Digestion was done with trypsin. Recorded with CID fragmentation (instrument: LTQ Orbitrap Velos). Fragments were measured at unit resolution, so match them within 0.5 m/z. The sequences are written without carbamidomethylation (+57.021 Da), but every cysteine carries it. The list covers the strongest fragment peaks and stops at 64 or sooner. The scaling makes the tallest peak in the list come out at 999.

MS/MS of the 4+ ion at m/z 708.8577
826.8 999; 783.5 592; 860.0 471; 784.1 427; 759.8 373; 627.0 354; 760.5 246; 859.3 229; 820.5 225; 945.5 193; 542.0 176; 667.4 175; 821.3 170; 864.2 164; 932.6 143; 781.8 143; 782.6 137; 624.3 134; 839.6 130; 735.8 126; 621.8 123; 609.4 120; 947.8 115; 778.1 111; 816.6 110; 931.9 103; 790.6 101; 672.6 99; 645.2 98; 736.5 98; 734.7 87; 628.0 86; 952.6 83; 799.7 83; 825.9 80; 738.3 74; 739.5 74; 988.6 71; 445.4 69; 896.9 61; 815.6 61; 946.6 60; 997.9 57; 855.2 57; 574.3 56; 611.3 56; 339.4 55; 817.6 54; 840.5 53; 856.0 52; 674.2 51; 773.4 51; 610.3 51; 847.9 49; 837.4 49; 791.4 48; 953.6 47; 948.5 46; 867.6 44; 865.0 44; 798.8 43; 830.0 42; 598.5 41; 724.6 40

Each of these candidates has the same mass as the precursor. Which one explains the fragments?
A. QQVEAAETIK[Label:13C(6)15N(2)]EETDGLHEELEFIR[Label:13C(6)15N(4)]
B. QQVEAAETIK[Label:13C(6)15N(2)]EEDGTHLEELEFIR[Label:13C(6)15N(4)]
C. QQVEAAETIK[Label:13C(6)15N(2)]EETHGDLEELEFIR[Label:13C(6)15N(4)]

The peptide is QQVEAAETIK[Label:13C(6)15N(2)]EETDGLHEELEFIR[Label:13C(6)15N(4)] (A). Count the b and y ions that match: 20 for A, 18 for B and 18 for C.

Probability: 99%
Peak annotations:
445.4 → y3
574.3 → y4
816.6 → y6
945.5 → y7
542.0 → y8^2
627.0 → y10^2
799.7 → y13^2
864.2 → y14^2
621.8 → y15^3
988.6 → y16^2
759.8 → y19^3
783.5 → y20^3
826.8 → y21^3
738.3 → b7-H2O
952.6 → b9-H2O
817.6 → y6 13C
946.6 → y7 13C